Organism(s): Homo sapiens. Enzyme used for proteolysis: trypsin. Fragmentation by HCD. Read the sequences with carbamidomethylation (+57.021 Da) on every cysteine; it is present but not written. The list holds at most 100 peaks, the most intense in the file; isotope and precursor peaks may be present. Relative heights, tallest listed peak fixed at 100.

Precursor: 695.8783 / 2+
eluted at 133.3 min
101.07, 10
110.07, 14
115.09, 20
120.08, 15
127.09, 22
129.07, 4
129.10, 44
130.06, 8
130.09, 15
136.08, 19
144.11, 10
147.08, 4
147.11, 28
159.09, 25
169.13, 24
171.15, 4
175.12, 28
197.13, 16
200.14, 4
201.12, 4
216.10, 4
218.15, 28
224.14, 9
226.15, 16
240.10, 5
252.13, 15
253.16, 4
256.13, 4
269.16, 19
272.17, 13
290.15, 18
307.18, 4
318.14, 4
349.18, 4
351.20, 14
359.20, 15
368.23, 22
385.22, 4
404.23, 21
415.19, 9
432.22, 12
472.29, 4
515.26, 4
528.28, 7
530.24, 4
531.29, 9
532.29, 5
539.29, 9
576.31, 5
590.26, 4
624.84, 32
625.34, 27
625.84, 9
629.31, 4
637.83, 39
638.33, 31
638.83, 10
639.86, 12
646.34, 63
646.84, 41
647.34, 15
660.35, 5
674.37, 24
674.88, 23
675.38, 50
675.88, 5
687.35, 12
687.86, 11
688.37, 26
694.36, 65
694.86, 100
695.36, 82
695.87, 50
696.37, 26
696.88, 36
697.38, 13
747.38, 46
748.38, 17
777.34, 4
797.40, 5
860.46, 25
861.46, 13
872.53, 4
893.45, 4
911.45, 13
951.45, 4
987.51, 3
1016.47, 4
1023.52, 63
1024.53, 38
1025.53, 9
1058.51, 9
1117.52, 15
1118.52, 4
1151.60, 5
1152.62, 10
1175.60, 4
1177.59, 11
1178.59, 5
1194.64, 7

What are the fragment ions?
147.11 [y1+ +K]; 218.15 [y2+ +A]; 404.23 [y3+ +W]; 532.29 [y4+ +Q]; 660.35 [y5+ +Q]; 747.38 [y6+ +S]; 860.46 [y7+ +L]; 1023.52 [y8+ +Y]; 1151.60 [y9+ +K]; 576.31 [y9++]; 624.84 [y10++ +P]; 368.23 [b3+ +[Carbamyl]-VPK]; 531.29 [b4+ +Y]; 129.10 [y1-H2O+]; 130.09 [y1-NH3+]; 200.14 [y2-H2O+]; 201.12 [y2-NH3+]; 515.26 [y4-NH3+]; 351.20 [b3-NH3+]; 115.09 [a1+]; 687.35 [precursor-NH3++]; 530.24 [internal-SQQW]; 101.07 [Imm-Q]; 136.08 [Imm-Y]; 159.09 [Imm-W]; 625.34 [y10++ isotope]; 687.86 [precursor-NH3++ isotope]; 748.38 [y6+ isotope]; 1024.53 [y8+ isotope]; 1025.53 [y8+ 2nd isotope]

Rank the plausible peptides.
[Carbamyl]-VPKYLSQQWAK, firm, 99%

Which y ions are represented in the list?
y1, y2, y3, y4, y5, y6, y7, y8, y9 and y10.

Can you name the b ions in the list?
b3 and b4.

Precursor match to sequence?
The m/z should be 695.8775 in theory, so the error is +1.1 ppm.